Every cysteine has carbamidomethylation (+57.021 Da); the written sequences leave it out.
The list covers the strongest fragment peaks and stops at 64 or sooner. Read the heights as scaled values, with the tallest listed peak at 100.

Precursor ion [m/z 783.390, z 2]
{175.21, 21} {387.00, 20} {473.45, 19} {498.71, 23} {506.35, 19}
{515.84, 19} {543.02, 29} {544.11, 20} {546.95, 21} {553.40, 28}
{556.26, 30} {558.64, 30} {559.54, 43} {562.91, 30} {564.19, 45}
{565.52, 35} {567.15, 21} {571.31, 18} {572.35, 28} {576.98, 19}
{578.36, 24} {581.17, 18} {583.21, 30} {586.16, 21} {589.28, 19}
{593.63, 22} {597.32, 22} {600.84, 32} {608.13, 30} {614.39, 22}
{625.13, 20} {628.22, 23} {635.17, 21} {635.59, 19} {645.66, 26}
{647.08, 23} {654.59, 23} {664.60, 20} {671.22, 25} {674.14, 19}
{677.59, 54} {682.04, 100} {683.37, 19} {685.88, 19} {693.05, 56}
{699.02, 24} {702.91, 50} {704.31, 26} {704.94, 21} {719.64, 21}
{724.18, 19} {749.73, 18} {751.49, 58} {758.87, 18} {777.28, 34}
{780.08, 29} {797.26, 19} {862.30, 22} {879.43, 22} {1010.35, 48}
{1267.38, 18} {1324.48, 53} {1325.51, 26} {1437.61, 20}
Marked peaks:
mz,ion
175.21,y1
473.45,y4
556.26,b6
862.30,y7-NH3
879.43,y7
1010.35,y8
1267.38,y11
1324.48,y12
1325.51,y12 isotope
1437.61,y13
Interpretation: KLGAGEMNYEQVAR
Probability: 99%
Modified residues: none
Monoisotopic mass: 1564.7668 Da
Share of listed intensity explained: 16%
Source protein: Peptidase M16C associated (Tery_1179, Q116N7)
Species: Trichodesmium erythraeum
Stretches of unproven order: A4-E6, N8-E10, Q11-A13

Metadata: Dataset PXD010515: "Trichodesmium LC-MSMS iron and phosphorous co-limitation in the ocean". The sample under study is from Trichodesmium erythraeum IMS101. Conditions of this sample: strain: IMS101. Enzyme used for proteolysis: trypsin. The spectra were recorded on Orbitrap Fusion. Low-resolution MS/MS; allow 0.5 m/z on fragment masses.